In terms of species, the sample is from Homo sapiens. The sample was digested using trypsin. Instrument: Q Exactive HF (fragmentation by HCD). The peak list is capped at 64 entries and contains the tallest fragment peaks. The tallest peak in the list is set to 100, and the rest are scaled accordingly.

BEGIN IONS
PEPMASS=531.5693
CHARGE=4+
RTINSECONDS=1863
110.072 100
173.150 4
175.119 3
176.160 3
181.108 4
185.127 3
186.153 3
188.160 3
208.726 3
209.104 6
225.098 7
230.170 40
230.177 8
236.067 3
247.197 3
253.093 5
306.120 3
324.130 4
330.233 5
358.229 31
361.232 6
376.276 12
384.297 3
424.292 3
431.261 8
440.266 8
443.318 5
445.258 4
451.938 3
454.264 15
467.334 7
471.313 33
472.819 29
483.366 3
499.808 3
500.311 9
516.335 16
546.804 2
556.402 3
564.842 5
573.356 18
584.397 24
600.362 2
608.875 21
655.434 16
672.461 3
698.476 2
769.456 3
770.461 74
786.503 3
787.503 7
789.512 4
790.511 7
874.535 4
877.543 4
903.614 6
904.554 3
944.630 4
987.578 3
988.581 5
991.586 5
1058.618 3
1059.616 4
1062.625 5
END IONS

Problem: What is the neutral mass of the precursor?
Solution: 2122.248 Da; that is (m/z − 1.00728) times 4.

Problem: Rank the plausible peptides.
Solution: [TMT6plex]-QLLADHANSPNK[TMT6plex]K[TMT6plex] (99%)

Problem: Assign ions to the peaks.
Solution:
m/z 110.072: imm. H
m/z 181.108: int HA-CO
m/z 185.127: int LA
m/z 209.104: int HA
m/z 225.098: int DH-CO
m/z 230.170: cleaved tag
m/z 253.093: int DH
m/z 324.130: int ADH
m/z 330.233: a1
m/z 358.229: b1
m/z 376.276: y1
m/z 424.292: y3++
m/z 443.318: a2
m/z 445.258: b6-H2O++
m/z 451.938: y8+++
m/z 454.264: b6++
m/z 471.313: b2
m/z 472.819: y4++
m/z 516.335: y5++
m/z 546.804: b8++
m/z 556.402: a3
m/z 564.842: y6-NH3++
m/z 573.356: y6++
m/z 584.397: b3
m/z 600.362: y7-NH3++
m/z 608.875: y7++
m/z 655.434: b4
m/z 770.461: b5
m/z 944.630: y4